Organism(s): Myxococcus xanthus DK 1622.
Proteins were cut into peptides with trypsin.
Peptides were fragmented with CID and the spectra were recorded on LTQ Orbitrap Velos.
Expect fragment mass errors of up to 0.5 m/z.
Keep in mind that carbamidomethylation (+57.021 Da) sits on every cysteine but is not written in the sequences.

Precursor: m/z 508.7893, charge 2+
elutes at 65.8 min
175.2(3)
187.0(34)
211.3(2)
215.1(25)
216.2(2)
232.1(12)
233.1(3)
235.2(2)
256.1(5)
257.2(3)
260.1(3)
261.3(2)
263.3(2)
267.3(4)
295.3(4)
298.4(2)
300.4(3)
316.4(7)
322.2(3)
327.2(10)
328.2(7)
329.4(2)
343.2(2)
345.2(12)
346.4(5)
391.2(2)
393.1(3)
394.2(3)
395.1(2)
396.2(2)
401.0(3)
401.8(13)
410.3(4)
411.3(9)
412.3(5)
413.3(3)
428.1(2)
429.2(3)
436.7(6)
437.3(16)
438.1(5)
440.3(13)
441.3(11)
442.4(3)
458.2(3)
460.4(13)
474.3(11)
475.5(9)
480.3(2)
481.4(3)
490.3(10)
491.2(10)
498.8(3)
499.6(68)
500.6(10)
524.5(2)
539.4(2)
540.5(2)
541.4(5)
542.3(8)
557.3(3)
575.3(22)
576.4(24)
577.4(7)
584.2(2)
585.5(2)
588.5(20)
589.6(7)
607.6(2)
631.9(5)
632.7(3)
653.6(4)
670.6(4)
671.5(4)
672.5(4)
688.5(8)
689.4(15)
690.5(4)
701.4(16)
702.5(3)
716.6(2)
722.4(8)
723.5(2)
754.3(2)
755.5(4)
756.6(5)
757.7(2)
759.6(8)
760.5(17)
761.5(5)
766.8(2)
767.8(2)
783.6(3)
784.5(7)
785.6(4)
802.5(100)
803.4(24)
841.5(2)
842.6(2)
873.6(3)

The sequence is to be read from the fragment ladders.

Neutral precursor mass: 1015.564 Da, from m/z 508.7893 at charge 2+.

y series from the C-terminal end, starting value H2O + H+ (19.018):
y1 175.2: +156.2 = R
y2 232.1: +56.9 = G
y3 345.2: +113.1 = L/I
y? 701.4: +356.2 = a stretch of undetermined residues
y? 802.5: +101.1 = T
From the final y ion to the whole peptide (MH+): 214.1 = tentatively D + V, or L/I + T, order unknown

For the b series, read from the N-terminus and start from a proton (1.007):
b2 215.1: +214.1 = tentatively D + V, or L/I + T, order unknown
b4 429.2: +214.1 = tentatively D + V, or L/I + T, order unknown
b5 557.3: +128.1 = K/Q
b6 672.5: +115.2 = D
Gap from the last b ion to MH+ - H2O: 326.1 = maybe Y + Y

The complement of y 701.4 lies 113.0 from b 429.2: L/I

Reading, N- to C-terminus: <214.1>TL(K/Q)DLGR (unresolved stretches are given as masses). Mass does not tell L from I, so L stands for either.

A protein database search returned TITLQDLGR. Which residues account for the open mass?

Gap 214.1 -> TI (214.132)
Calculated mass 1015.566 Da; observed 1015.564 Da.

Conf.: confident
Assignments: y1+ 175.2 | a2+ 187.0 | b2+ 215.1 | y2+ 232.1 | y3-H2O+ 327.2 | y3+ 345.2 | y7++ 401.8 | b4-H2O+ 411.3 | b4+ 429.2 | parent-H2O++ 499.6 | b5-H2O+ 539.4 | b5+ 557.3 | b6+ 672.5 | y6+ 701.4 | y6+ isotope 702.5 | y7-H2O+ 784.5 | y7-H2O+ isotope 785.6 | y7+ 802.5 | y7+ isotope 803.4